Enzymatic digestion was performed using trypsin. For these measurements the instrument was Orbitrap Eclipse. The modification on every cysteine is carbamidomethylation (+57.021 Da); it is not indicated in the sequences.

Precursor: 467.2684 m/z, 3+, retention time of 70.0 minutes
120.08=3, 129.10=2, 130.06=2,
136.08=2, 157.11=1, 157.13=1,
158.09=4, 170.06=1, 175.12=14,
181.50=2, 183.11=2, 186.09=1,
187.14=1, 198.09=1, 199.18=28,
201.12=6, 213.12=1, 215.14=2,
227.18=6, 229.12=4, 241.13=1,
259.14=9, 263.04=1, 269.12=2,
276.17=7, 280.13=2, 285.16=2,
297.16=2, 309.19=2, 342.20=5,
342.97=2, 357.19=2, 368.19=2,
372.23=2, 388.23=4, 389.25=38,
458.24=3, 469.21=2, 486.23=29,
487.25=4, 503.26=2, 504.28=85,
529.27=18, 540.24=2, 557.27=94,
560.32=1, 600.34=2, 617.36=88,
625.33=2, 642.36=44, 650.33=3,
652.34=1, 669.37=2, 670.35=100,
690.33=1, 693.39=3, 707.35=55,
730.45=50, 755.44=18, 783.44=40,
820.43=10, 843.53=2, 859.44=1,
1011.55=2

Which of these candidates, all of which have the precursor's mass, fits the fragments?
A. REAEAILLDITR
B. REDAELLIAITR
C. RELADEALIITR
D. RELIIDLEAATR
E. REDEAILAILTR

A, that is, REAEAILLDITR.

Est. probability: 0.99
Marked peaks:
157.11: y1-H2O
158.09: y1-NH3
175.12: y1
187.14: IT-CO internal
199.18: IL-CO internal
201.12: LD-CO internal
215.14: IT internal
227.18: IL internal
229.12: LD internal
259.14: y2-NH3
269.12: b2-NH3
276.17: y2
309.19: y5 2+
342.20: LLD internal
357.19: b3
372.23: y3-NH3
389.25: y3
458.24: a4
469.21: b4-NH3
486.23: b4
487.25: y4-NH3
504.28: y4
529.27: a5
540.24: b5-NH3
557.27: b5
600.34: y5-NH3
617.36: y5
642.36: a6
652.34: b6-H2O
670.35: b6
730.45: y6
755.44: a7
783.44: b7
843.53: y7
1011.55: b9